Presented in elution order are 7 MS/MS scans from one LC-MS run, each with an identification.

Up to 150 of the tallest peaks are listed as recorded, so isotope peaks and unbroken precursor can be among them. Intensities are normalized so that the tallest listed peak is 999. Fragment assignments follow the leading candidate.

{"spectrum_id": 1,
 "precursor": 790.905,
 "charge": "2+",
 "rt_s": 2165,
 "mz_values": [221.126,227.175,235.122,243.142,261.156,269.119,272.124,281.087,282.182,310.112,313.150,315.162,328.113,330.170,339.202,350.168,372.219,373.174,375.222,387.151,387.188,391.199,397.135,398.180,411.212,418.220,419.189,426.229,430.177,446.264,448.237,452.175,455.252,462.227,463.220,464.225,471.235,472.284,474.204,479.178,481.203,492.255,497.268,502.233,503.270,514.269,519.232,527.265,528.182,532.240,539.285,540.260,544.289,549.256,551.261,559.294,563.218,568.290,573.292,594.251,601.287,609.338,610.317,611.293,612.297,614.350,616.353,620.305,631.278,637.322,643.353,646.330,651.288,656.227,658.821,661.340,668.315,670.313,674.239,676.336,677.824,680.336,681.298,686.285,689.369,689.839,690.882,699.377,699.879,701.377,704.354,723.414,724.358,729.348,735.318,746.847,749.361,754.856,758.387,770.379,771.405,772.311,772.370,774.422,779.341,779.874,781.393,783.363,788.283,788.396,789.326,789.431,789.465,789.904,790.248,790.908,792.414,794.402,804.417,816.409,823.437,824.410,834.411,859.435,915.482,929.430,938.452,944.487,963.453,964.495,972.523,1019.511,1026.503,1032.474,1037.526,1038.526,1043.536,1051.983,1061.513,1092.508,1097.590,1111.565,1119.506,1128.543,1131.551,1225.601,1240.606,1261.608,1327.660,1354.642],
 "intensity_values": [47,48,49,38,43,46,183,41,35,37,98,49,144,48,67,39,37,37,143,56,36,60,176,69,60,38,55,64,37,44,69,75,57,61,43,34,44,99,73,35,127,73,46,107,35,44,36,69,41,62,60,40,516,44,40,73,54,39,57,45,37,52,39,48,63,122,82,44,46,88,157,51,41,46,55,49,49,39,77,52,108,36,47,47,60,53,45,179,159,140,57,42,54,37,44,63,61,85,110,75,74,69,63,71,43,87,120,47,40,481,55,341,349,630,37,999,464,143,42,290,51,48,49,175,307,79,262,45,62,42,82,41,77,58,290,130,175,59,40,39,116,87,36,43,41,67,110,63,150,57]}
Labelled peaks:
y2+ +NK	261.156
y4+ +PW	544.289
y5+ +V	643.353
y6+ +D	758.387
y8+ +SV	944.487
y11+ +SGH	1225.601
y12+ +E	1354.642
y12++	677.824
b2+ +LI	227.175
b6+	637.322
b7+ +S	724.358
b8+ +V	823.437
b9+ +D	938.452
b10+ +V	1037.526
y4-NH3+	527.265
b10-H2O+	1019.511
a6+	609.338
parent++	790.908
internal IESG	387.188
b10+ iso1	1038.526
Interpretation: LIESGHSVDVPWNK
ID confidence: firm
Cleavages seen: 8 of 13
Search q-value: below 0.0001

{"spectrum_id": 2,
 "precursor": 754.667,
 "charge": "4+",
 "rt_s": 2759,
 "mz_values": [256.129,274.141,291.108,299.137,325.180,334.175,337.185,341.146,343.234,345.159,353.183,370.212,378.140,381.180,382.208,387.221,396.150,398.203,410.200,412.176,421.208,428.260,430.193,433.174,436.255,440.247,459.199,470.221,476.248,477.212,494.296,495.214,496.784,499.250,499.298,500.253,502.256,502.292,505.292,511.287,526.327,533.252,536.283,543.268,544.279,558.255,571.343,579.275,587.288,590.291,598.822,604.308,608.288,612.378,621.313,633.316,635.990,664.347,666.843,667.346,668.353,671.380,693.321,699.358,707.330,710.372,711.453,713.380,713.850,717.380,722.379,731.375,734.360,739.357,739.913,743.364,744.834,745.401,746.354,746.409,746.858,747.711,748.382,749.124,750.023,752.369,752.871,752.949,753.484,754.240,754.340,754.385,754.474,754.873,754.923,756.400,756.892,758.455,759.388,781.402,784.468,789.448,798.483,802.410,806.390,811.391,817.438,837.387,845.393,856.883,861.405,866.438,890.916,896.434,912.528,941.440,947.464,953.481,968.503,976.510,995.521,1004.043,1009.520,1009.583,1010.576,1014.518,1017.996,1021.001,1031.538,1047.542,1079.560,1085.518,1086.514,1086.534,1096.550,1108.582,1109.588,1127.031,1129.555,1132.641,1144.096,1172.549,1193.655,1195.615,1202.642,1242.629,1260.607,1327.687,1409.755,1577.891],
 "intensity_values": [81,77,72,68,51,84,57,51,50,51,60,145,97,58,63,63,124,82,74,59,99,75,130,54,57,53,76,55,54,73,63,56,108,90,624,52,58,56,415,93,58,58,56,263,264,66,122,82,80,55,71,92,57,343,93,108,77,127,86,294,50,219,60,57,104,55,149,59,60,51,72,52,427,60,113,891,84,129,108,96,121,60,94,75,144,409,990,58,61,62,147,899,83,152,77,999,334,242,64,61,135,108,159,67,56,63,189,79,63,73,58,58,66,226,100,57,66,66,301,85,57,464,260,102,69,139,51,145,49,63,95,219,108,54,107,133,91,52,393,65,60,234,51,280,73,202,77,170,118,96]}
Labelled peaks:
y5+	499.298
y6+ +I	612.378
y7+ +V	711.453
y8+ +S	798.483
y9+ +N	912.528
y10+ +P	1009.583
y10++	505.292
y15++	739.913
b5+	430.193
b10+	896.434
b12+ +SL	1096.550
b15+ +SLI	1409.755
b21++	1004.043
b25++	1202.642
y10-NH3++	496.784
y15-NH3++	731.375
b5-H2O+	412.176
b21-NH3++	995.521
b24-H2O++	1144.096
b25-H2O++	1193.655
internal PNS	299.137
internal AVPN	382.208
internal VPNS	398.203
internal PDSAV	470.221
internal PNSVI	511.287
Interpretation: GAEATPSGKPSLSLIKPDSAVPNSVIPAGVR
ID confidence: good
Cleavages seen: 11 of 30
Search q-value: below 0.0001

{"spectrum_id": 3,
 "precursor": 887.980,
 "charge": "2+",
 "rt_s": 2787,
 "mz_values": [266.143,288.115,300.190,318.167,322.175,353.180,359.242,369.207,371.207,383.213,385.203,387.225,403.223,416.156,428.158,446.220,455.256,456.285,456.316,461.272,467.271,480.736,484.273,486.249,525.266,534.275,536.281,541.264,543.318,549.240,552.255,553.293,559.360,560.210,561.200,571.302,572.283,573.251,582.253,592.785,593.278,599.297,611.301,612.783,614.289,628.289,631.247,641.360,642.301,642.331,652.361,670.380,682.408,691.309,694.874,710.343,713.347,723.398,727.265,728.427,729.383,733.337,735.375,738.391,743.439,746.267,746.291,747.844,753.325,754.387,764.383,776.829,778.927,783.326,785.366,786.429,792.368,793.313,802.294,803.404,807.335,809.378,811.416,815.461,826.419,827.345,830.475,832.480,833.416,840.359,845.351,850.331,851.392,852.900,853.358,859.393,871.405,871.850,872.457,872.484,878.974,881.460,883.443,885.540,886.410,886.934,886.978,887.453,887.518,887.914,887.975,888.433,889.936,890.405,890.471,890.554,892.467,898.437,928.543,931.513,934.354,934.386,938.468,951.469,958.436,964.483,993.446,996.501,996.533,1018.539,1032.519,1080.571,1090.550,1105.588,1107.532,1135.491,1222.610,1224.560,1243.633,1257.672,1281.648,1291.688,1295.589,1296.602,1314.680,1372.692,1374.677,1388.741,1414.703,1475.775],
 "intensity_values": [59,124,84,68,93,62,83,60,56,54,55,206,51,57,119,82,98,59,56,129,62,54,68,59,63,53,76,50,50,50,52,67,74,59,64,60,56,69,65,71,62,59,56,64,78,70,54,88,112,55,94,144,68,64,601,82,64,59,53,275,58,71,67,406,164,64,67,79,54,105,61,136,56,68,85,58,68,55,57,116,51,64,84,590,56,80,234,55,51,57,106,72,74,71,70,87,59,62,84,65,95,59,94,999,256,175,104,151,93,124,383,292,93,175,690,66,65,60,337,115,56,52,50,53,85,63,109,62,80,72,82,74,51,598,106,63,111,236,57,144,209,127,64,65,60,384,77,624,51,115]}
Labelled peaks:
y3+ +LAR	359.242
y5+ +SL	559.360
y7+ +PS	743.439
y8+ +S	830.475
y9+ +T	931.513
y11+ +SS	1105.588
y11++	553.293
y13+ +SV	1291.688
y14+ +P	1388.741
y14++	694.874
y15+ +S	1475.775
y15++	738.391
b3+ +SVL	300.190
b4+ +S	387.225
b5+ +P	484.273
b7+ +SV	670.380
b11+	1032.519
y15-H2O++	729.383
b7-H2O+	652.361
a5+	456.285
parent-H2O++	878.974
Interpretation: SVLSPSVSSTSPSSLLAR
ID confidence: firm
Cleavages seen: 9 of 17
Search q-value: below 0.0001

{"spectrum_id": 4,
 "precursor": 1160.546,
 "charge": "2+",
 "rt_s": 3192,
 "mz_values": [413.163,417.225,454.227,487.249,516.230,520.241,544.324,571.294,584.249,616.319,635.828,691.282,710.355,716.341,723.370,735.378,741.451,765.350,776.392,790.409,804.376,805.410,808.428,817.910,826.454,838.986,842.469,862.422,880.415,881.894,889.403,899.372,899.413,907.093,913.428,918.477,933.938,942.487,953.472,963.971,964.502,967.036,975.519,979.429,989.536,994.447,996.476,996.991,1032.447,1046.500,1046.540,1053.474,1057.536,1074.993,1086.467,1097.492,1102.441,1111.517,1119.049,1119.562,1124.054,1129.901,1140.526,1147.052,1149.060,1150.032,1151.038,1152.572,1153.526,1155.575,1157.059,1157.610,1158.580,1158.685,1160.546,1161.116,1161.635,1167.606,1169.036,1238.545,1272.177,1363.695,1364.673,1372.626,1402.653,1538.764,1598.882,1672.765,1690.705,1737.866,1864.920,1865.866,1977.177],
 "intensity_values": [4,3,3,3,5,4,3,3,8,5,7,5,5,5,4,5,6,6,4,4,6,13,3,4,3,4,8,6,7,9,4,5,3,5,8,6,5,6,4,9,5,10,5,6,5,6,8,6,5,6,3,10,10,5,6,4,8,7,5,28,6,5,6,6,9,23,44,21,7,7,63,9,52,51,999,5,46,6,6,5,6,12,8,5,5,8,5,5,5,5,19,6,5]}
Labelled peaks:
y8+	842.469
y9+ +F	989.536
y19++	1046.500
b5+	584.249
b9+	1102.441
b15+	1690.705
y18-NH3++	994.447
parent++	1160.546
Interpretation: EVSHMC(cam)PFNSAAFPDSLAIAR
ID confidence: good
Cleavages seen: 6 of 20
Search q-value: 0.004

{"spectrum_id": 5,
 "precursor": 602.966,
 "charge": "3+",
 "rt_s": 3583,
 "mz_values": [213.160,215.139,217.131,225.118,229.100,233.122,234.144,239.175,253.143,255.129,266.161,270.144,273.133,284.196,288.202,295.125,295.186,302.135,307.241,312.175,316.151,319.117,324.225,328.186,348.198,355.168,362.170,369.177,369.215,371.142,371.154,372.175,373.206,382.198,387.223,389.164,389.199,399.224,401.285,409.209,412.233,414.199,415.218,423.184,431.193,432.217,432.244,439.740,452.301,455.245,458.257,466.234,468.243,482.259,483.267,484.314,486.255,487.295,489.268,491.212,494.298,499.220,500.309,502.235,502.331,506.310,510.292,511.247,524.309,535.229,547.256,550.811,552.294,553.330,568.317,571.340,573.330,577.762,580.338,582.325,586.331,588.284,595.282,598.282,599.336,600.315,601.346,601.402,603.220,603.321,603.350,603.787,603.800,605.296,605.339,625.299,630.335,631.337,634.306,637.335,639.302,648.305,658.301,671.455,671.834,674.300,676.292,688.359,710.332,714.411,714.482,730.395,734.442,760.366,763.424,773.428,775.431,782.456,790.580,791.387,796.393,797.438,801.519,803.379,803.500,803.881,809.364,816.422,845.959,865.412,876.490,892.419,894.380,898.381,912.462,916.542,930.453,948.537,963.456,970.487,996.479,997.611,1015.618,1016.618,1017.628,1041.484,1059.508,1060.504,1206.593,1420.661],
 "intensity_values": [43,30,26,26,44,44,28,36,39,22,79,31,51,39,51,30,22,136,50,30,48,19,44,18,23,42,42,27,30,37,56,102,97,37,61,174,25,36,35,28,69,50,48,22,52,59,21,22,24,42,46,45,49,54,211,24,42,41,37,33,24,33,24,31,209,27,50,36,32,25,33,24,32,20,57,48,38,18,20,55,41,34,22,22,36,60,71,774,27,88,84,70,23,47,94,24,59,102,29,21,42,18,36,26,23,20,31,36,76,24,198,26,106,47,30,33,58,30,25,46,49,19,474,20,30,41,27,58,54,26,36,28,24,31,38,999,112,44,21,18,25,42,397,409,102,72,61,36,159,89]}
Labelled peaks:
y3+ +QHK	412.233
y4+ +A	483.267
y5+ +F	630.335
y6+ +W	816.422
y7+ +N	930.453
y8+ +E	1059.508
y9+ +F	1206.593
y11+ +DV	1420.661
y12++ +V	760.366
y13++ +S	803.881
b4+	387.223
y2-H2O+	266.161
y4-NH3+	466.234
y8-H2O+	1041.484
y9-NH3++	595.282
b3-H2O+	270.144
b4-H2O+	369.215
y8+ iso1	1060.504
Interpretation: ISSVDVFENWFAQHK
ID confidence: good
Cleavages seen: 10 of 14
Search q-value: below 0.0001

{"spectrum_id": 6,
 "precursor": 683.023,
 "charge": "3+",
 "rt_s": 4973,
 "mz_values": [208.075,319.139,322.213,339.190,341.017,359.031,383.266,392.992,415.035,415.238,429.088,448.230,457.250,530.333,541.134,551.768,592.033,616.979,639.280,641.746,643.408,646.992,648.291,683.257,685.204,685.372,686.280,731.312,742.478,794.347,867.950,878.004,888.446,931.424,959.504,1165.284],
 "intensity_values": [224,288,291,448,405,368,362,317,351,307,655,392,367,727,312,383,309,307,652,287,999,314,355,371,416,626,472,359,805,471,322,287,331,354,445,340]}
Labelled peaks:
y4+	530.333
y5+ +L	643.408
y5++	322.213
y6+ +V	742.478
b6+	731.312
b8+ +SL	931.424
Interpretation: VSDWNESLQM(ox)VVLELIR
ID confidence: good
Cleavages seen: 5 of 16
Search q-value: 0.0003

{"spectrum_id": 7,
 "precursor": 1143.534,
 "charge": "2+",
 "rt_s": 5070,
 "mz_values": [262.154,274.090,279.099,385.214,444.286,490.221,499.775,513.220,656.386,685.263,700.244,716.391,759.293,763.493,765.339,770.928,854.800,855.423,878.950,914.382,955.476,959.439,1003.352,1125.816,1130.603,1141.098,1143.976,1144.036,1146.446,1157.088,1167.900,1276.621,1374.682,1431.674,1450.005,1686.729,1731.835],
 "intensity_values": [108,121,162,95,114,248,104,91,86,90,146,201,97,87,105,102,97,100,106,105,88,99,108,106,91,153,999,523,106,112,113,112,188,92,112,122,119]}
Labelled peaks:
y4+	490.221
y6+ +LI	716.391
y10+	1130.603
y12+ +DE	1374.682
y16++	955.476
b5+	700.244
Interpretation: DFNYC(cam)VIDEVDSILIDEAR
ID confidence: good
Cleavages seen: 6 of 18
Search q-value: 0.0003

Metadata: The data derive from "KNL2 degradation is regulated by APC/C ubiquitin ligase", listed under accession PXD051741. The material is from Arabidopsis thaliana. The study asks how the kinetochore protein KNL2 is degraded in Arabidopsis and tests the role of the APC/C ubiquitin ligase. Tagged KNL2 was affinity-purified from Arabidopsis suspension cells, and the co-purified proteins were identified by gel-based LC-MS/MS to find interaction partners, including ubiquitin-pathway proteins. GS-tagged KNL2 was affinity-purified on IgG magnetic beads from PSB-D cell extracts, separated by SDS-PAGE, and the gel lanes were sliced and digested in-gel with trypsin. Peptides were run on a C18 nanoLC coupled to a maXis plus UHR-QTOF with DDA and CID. The proteins had been digested by trypsin. MS used: maXis.